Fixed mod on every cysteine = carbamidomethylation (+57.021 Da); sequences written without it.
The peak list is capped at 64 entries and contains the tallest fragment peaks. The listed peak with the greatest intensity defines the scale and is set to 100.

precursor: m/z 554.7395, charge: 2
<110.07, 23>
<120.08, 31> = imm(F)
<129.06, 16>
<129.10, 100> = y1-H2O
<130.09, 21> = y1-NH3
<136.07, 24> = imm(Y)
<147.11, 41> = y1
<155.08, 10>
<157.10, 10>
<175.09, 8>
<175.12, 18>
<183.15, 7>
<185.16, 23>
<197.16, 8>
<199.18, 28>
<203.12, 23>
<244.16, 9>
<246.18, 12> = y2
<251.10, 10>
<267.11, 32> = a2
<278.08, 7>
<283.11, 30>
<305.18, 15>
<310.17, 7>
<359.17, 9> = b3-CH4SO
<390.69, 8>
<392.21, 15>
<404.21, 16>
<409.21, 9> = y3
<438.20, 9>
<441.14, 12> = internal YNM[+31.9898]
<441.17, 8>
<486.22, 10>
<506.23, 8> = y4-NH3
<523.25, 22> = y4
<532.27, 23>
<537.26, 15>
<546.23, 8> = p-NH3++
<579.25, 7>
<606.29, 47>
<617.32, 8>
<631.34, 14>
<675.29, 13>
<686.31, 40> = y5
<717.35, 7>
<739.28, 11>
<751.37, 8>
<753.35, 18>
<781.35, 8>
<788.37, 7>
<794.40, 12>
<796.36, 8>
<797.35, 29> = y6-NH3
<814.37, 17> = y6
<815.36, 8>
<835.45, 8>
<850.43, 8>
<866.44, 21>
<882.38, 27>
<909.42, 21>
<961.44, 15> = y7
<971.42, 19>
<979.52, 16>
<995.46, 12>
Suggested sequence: M[+15.9949]FQYNM[+31.9898]VK (90%)
Chemical formula: C48H73N11O15S2
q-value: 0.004
Protein's organism: Flavobacterium johnsoniae

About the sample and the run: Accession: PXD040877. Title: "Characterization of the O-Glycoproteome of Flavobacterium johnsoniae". Species: Flavobacterium johnsoniae UW101. Recorded for this sample: strain: UW101; material: soluble fraction; extract: SDS-PAGE gel bands, trypsin digest. Protein cleavage by trypsin. The mass spectrometer used for acquisition was Orbitrap Fusion Lumos.